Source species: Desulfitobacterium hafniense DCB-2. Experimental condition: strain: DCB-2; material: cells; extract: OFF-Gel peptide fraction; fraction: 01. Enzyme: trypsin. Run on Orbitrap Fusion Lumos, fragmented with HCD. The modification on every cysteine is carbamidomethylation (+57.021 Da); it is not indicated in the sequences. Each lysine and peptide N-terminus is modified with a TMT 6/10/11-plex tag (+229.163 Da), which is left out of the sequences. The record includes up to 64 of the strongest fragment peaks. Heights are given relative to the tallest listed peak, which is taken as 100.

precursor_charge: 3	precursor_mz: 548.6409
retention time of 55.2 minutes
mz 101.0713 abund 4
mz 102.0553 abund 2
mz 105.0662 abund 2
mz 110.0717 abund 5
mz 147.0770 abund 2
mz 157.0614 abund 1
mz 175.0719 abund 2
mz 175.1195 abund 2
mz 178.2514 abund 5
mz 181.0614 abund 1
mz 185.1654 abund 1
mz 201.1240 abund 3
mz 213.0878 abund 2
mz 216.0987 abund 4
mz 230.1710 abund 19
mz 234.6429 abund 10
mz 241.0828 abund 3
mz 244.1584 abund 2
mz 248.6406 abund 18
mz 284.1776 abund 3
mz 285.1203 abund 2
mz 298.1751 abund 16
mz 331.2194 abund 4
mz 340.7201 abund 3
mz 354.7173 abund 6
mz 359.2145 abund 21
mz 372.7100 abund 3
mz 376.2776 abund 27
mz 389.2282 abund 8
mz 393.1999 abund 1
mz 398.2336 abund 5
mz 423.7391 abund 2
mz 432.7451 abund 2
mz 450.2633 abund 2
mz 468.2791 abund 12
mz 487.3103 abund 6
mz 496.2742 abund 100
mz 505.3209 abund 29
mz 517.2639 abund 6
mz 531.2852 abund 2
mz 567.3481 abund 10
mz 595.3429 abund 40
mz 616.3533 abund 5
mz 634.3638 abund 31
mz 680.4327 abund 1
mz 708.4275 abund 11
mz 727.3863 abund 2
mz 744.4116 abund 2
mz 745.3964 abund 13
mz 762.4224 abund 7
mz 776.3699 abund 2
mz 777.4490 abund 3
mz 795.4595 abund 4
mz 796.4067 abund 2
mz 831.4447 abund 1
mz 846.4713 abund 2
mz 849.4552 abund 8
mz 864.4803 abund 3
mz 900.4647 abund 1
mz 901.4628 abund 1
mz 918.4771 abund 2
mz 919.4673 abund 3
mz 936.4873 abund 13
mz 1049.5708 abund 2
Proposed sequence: EHVLSSQEEK (0.99)
Bonds covered: 9 of 9
Taxon: Desulfitobacterium hafniense
Order taken from the database: none
What each peak is:
mz 101.0713 abund 4 <Q immonium>
mz 102.0553 abund 2 <E immonium>
mz 105.0662 abund 2 <?>
mz 110.0717 abund 5 <H immonium>
mz 147.0770 abund 2 <internal SS-CO>
mz 157.0614 abund 1 <internal SS-H2O>
mz 175.0719 abund 2 <internal SS>
mz 175.1195 abund 2 <?>
mz 178.2514 abund 5 <?>
mz 181.0614 abund 1 <?>
mz 185.1654 abund 1 <?>
mz 201.1240 abund 3 <internal LS>
mz 213.0878 abund 2 <?>
mz 216.0987 abund 4 <internal SQ>
mz 230.1710 abund 19 <whole tag>
mz 234.6429 abund 10 <?>
mz 241.0828 abund 3 <?>
mz 244.1584 abund 2 <y2-H2O^2>
mz 248.6406 abund 18 <b2^2>
mz 284.1776 abund 3 <?>
mz 285.1203 abund 2 <?>
mz 298.1751 abund 16 <b3^2>
mz 331.2194 abund 4 <a1>
mz 340.7201 abund 3 <?>
mz 354.7173 abund 6 <b4^2>
mz 359.2145 abund 21 <b1>
mz 372.7100 abund 3 <y4-H2O^2>
mz 376.2776 abund 27 <y1>
mz 389.2282 abund 8 <b5-H2O^2>
mz 393.1999 abund 1 <?>
mz 398.2336 abund 5 <b5^2>
mz 423.7391 abund 2 <?>
mz 432.7451 abund 2 <b6-H2O^2>
mz 450.2633 abund 2 <?>
mz 468.2791 abund 12 <a2>
mz 487.3103 abund 6 <y2-H2O>
mz 496.2742 abund 100 <b2>
mz 505.3209 abund 29 <y2>
mz 517.2639 abund 6 <?>
mz 531.2852 abund 2 <?>
mz 567.3481 abund 10 <a3>
mz 595.3429 abund 40 <b3>
mz 616.3533 abund 5 <y3-H2O>
mz 634.3638 abund 31 <y3>
mz 680.4327 abund 1 <a4>
mz 708.4275 abund 11 <b4>
mz 727.3863 abund 2 <?>
mz 744.4116 abund 2 <y4-H2O>
mz 745.3964 abund 13 <y4-NH3>
mz 762.4224 abund 7 <y4>
mz 776.3699 abund 2 <?>
mz 777.4490 abund 3 <b5-H2O>
mz 795.4595 abund 4 <b5>
mz 796.4067 abund 2 <?>
mz 831.4447 abund 1 <y5-H2O>
mz 846.4713 abund 2 <?>
mz 849.4552 abund 8 <y5>
mz 864.4803 abund 3 <b6-H2O>
mz 900.4647 abund 1 <?>
mz 901.4628 abund 1 <?>
mz 918.4771 abund 2 <y6-H2O>
mz 919.4673 abund 3 <y6-NH3>
mz 936.4873 abund 13 <y6>
mz 1049.5708 abund 2 <y7>